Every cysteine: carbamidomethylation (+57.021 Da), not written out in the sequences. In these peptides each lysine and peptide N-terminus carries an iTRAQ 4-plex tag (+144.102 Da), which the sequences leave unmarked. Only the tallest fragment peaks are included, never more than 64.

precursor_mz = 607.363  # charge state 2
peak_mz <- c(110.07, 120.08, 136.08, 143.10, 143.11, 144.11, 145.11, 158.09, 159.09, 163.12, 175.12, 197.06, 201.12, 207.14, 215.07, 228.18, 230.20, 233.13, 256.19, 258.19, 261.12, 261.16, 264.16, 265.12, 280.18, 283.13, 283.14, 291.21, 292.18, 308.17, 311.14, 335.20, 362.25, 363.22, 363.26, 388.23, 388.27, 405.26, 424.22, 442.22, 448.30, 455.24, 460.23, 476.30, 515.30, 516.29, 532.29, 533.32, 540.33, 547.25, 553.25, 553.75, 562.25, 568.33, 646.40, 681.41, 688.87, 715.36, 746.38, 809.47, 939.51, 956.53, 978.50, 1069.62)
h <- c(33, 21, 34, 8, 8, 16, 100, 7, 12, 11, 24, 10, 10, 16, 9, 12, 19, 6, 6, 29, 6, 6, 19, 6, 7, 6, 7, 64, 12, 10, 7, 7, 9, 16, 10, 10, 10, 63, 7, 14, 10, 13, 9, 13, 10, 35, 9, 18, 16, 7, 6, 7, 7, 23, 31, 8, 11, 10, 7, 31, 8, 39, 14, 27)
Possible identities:
1. IFYLQNK (confidence 0.95)
PTMs: only the fixed ones; Explained intensity: 55%; Bonds covered: 6 of 6; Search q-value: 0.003; Protein: Urea transporter 1 (Slc14a1, Q8VHL0); Protein positions: 370-376; Species: Mus musculus; Order taken from the database: none
Interpreted peaks:
145.11: cleaved tag
291.21: y1
405.26: b2
956.53: y6
516.29: y3-17
136.08: immonium Y
646.40: y4
809.47: b5
258.19: b1
568.33: b3
120.08: immonium F
230.20: a1
533.32: y3
540.33: a3
388.23: y2-17
515.30: y3-18
939.51: y6-17
681.41: b4
424.22: int FYL
311.14: int FY
283.14: int FY-28

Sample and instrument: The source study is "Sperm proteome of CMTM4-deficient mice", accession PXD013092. The sample analysed here came from Mus musculus. Conditions of this sample: material: sperm; itraq mix: Cmtm4 knockout and wild type. Digestion protease: trypsin. Note that the instrument was Q Exactive.